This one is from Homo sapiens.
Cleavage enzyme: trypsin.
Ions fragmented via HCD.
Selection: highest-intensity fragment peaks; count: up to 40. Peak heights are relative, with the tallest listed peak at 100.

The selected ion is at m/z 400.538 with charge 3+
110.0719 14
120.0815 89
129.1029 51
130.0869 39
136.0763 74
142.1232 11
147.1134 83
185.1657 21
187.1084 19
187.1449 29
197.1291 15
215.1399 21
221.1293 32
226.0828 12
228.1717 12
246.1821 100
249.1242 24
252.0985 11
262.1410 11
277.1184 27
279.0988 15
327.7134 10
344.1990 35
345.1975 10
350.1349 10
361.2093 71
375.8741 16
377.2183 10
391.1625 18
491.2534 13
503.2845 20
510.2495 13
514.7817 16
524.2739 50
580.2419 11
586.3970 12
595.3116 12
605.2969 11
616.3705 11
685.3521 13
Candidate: LTFENAYDVK [0.99]
Elemental formula: C55H82N12O18
Bonds covered: 7 of 9
Protein match: Protein inturned (INTU, Q9ULD6)
Location: 259-268
Protein's organism: Homo sapiens
Precursor neutral mass: 1198.592 Da
Annotated peaks: 147.1134 is y1; 246.1821 is y2; 361.2093 is y3; 524.2739 is y4; 595.3116 is y5; 215.1399 is b2; 491.2534 is b4; 605.2969 is b5; 129.1029 is y1-18; 130.0869 is y1-17; 228.1717 is y2-18; 197.1291 is b2-18; 344.1990 is b3-18; 187.1449 is a2; 221.1293 is internal TF-28; 249.1242 is internal TF; 277.1184 is internal FE; 279.0988 is internal YD; 350.1349 is internal AYD; 391.1625 is internal FEN; 120.0815 is imm F; 136.0763 is imm Y